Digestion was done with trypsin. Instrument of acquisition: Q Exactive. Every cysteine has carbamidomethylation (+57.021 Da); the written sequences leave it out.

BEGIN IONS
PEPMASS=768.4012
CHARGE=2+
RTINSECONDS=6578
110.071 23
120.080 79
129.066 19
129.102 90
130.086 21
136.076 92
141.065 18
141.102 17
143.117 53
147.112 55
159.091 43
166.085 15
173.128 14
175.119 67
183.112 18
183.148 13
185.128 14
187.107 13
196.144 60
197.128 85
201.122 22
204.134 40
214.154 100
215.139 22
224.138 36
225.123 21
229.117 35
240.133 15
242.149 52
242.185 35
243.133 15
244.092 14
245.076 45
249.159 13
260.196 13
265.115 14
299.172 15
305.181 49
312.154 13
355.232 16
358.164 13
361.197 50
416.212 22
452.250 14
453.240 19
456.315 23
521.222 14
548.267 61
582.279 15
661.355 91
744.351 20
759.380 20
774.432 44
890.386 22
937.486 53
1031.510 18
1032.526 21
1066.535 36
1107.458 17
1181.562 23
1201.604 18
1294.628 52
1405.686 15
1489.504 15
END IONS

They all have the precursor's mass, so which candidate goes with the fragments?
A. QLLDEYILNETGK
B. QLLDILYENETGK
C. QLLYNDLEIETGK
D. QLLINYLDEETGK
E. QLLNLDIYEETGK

A - QLLDEYILNETGK.

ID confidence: high
Marked peaks:
m/z 129.102: y1-H2O
m/z 130.086: y1-NH3
m/z 136.076: imm Y
m/z 147.112: y1
m/z 187.107: y2-NH3
m/z 201.122: int. LD-CO
m/z 204.134: y2
m/z 214.154: a2
m/z 224.138: b2-H2O
m/z 225.123: b2-NH3
m/z 229.117: int. LD
m/z 242.149: b2
m/z 244.092: int. NE
m/z 245.076: int. DE
m/z 305.181: y3
m/z 355.232: b3
m/z 416.212: y4-H2O
m/z 452.250: b4-H2O
m/z 521.222: int. LDEY
m/z 548.267: y5
m/z 582.279: b5-NH3
m/z 661.355: y6
m/z 744.351: b6-H2O
m/z 774.432: y7
m/z 937.486: y8
m/z 1066.535: y9
m/z 1181.562: y10